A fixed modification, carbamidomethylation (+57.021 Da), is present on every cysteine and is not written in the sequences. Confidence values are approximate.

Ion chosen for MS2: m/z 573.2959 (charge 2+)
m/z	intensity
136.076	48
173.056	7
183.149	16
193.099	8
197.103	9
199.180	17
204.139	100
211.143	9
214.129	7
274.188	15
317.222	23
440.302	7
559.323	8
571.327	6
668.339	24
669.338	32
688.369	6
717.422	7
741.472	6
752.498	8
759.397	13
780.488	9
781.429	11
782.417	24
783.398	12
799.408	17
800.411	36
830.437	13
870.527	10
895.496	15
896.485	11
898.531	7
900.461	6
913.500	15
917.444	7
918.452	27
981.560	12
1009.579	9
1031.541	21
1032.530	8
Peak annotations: y2 = 274.188; y5 = 559.323; y6 = 688.369; y7 = 759.397; y8 = 830.437
Putative peptide: DSLAAELGDVR
Assignment confidence: strong
Theoretical neutral mass: 1144.5724 Da | Precursor error: +4.2 ppm | Share of listed intensity explained: 9% | Bond coverage: 5 of 10 | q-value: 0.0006 | Order taken from the database: D1-L3, L7-D9, V10-R11

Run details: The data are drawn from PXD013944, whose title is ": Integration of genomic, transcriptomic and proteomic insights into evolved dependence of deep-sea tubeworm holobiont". Sample conditions: organism: Paraescarpia echinospica with endosymbiont; material: trophosome; setting: deep-sea cold seep. The peptides result from digestion with trypsin. The instrument was LTQ Orbitrap.